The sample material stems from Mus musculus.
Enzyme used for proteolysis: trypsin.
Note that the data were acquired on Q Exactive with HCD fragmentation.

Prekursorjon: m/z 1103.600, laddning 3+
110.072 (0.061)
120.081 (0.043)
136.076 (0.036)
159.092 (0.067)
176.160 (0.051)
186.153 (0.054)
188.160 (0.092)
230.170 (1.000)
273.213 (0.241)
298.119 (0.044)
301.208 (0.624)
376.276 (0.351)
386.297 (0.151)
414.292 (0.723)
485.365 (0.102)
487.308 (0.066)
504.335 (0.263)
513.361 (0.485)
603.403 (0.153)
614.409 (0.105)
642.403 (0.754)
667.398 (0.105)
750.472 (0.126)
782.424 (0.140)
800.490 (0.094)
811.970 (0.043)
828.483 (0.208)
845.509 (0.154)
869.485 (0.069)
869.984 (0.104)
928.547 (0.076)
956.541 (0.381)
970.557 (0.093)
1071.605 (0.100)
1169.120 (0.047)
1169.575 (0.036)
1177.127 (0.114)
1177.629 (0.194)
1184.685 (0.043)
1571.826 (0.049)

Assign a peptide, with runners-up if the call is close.
(+229.16)-ALVEWQPPK(+229.16)DDGNSEITGYFVQK(+229.16)
Confidence: 99%

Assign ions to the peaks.
immonium F at 120.081 | immonium Y at 136.076 | immonium W at 159.092 | intact tag at 230.170 | a1 at 273.213 | b1 at 301.208 | y1 at 376.276 | a2 at 386.297 | b2 at 414.292 | a3 at 485.365 | y2-NH3 at 487.308 | y2 at 504.335 | b3 at 513.361 | y3 at 603.403 | a4 at 614.409 | b4 at 642.403 | int(PPK(+229.16)D) at 667.398 | y4 at 750.472 | int(PPK(+229.16)DD) at 782.424 | a5 at 800.490 | b10 2+ at 811.970 | b5 at 828.483 | b11 2+ at 869.485 | b11 2+ isotope at 869.984 | a6 at 928.547 | b6 at 956.541 | y6 at 970.557 | y7 at 1071.605 | y17 2+ at 1177.127 | y17 2+ isotope at 1177.629 | y8 at 1184.685 | y12 at 1571.826